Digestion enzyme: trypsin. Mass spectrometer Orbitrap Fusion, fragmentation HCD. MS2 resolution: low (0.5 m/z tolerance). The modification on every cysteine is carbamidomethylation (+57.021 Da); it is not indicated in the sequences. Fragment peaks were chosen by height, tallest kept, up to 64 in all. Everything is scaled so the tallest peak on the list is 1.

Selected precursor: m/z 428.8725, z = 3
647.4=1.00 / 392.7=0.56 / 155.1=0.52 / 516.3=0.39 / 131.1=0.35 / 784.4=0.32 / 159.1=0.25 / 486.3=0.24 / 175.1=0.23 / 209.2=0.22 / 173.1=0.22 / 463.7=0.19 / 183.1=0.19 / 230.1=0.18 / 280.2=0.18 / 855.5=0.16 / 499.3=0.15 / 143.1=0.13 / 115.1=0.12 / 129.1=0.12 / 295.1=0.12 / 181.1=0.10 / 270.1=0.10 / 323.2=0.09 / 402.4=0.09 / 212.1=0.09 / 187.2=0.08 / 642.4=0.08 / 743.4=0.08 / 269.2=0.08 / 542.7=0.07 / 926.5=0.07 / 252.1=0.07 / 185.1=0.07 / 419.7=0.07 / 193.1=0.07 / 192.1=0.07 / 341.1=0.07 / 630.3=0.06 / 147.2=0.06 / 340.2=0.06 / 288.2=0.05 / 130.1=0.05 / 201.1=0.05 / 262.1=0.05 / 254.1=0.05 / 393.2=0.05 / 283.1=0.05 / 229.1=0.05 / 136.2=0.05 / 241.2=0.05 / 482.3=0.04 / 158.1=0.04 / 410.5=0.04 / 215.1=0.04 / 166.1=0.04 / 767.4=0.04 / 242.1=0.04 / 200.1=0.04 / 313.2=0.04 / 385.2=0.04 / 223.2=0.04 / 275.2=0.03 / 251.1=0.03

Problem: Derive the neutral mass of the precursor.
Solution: The neutral mass is 1283.596 Da, from (m/z − 1.00728) × 3.

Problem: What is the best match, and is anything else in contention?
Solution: EASAAAHMNNLR
Confidence: confident

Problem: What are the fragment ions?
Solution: [(158.1, "y1-NH3"), (173.1, "a2"), (175.1, "y1"), (183.1, "b2-H2O"), (201.1, "b2"), (251.1, "b6++"), (270.1, "b3-H2O"), (392.7, "y6++"), (402.4, "y3"), (463.7, "y8++"), (516.3, "y4"), (542.7, "y10++"), (630.3, "y5-NH3"), (647.4, "y5"), (767.4, "y6-NH3"), (784.4, "y6"), (855.5, "y7"), (926.5, "y8")]

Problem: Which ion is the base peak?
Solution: Ion y5 is the peak at m/z 647.4: the last 5 residues (MNNLR), charge 1+.

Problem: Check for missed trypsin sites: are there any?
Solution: No, none.

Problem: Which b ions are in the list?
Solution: b2 and b6.

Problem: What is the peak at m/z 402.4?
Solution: The peak at m/z 402.4 comes from y3, that is, the last 3 residues (NLR), charge 1+.